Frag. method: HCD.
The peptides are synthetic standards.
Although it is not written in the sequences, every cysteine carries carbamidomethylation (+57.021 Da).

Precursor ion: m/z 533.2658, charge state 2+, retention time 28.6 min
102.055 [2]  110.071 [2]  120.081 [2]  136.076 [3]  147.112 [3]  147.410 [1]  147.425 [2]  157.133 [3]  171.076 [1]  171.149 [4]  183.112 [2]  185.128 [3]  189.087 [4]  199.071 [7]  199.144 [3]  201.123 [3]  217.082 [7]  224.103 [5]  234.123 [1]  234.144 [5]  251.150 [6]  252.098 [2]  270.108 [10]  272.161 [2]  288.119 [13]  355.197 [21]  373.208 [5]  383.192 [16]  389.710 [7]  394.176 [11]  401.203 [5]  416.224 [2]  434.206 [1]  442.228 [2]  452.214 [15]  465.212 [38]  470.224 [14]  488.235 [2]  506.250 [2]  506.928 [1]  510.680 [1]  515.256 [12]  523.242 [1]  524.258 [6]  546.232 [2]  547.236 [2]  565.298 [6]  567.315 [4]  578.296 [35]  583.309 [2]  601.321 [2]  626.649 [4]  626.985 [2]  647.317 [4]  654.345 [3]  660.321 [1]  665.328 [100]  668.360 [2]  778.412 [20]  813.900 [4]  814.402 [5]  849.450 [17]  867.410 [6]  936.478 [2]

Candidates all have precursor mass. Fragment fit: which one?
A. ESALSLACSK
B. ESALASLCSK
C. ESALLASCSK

Answer: A, ESALSLACSK. Match counts for b and y ions: 15 for A, 11 for B and 11 for C.

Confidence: secure
Peak identities:
102.06 a1
147.11 y1
157.13 int(AL-CO)
183.11 int(LS-H2O)
185.13 int(AL)
189.09 a2
199.07 b2-H2O
201.12 int(LS)
217.08 b2
234.14 y2
270.11 b3-H2O
272.16 int(SAL)
288.12 b3
373.21 a4
383.19 b4-H2O
389.71 y7(2+)
394.18 y3
401.20 b4
416.22 y8-H2O(2+)
465.21 y4
470.22 b5-H2O
488.24 b5
524.26 precursor-H2O(2+)
578.30 y5
583.31 b6-H2O
601.32 b6
647.32 y6-H2O
654.35 b7-H2O
665.33 y6
778.41 y7
849.45 y8
936.48 y9